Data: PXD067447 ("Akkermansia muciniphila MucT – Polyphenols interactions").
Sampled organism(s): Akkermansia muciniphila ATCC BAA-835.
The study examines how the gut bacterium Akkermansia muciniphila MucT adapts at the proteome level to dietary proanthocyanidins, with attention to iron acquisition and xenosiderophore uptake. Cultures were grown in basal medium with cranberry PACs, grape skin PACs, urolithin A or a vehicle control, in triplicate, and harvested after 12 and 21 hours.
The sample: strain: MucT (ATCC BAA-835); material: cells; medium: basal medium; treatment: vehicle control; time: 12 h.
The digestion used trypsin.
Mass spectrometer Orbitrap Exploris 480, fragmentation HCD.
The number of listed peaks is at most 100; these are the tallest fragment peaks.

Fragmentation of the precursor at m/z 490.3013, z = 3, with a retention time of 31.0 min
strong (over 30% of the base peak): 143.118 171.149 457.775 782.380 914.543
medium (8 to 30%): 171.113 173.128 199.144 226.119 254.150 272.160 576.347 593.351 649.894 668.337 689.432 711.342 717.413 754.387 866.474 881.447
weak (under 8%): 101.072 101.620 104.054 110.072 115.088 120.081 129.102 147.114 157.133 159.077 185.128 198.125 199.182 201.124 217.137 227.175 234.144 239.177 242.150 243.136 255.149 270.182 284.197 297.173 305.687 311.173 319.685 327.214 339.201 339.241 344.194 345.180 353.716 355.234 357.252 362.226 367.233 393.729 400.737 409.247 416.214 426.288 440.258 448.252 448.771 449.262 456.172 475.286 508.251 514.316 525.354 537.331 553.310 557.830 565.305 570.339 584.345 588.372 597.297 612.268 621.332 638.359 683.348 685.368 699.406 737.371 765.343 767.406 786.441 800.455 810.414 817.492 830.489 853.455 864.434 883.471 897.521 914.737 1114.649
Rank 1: GLLASIPQLSSVRK (confidence 99%)
PTMs: none
Calculated mass: 1467.8773 Da
Precursor mass error: +3.2 ppm
Share of listed intensity explained: 54%
Cleavages seen: 9 of 13
Species: Akkermansia muciniphila
Peak identities:
imm(Q) 101.072
y1-18 129.102
a2 143.118
y1 147.114
internal LA-28 157.133
internal AS 159.077
b2 171.113
internal SI-28 173.128
internal LA 185.128
internal PQ-28 198.125
internal LL-28 199.182
internal SI 201.124
internal PQ 226.119
internal LL 227.175
internal QL 242.150
internal LAS-18 254.150
internal LAS 272.160
b3 284.197
internal IPQ 339.201
b4 355.234
y7-17^2 400.737
y7^2 409.247
internal QLSS 416.214
y8-18^2 448.771
y8-17^2 449.262
y8^2 457.775
y9^2 514.316
y10^2 557.830
y5 576.347
y11-18^2 584.345
y11^2 593.351
y12^2 649.894
y6 689.432
y7-17 800.455
y7 817.492
y8-17 897.521
y8 914.543
y10 1114.649